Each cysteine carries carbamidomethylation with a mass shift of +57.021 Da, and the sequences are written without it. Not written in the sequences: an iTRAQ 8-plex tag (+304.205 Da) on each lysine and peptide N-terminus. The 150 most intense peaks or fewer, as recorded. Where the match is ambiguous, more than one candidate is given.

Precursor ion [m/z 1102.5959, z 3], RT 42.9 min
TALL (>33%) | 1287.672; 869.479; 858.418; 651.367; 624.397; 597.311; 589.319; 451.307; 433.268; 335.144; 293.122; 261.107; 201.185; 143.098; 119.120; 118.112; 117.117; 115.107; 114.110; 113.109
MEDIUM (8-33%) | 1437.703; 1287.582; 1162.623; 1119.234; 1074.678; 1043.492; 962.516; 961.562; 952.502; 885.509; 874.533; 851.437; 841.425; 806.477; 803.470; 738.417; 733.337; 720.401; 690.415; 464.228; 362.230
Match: QAFSMYEPGSALKPFGGAPGDELATR (prob. 60%)
Assigned peaks: 589.32 is y5, 858.42 is y8, 1043.49 is y11, 952.50 is y16^2, 433.27 is b1, 651.37 is b3, 720.40 is b4-H2O, 851.44 is b5-H2O, 113.11 is reporter, 114.11 is reporter, 115.11 is reporter, 117.12 is reporter, 118.11 is reporter, 119.12 is reporter

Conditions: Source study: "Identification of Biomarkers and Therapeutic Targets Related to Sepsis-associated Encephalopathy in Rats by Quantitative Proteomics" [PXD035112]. The sample material stems from Rattus norvegicus. Sample conditions: strain: Sprague-Dawley; material: whole brain tissue; time: 24 h after surgery; mixed groups: cecal ligation and puncture sepsis and sham surgery. Enzyme: trypsin. Instrument = TripleTOF 5600.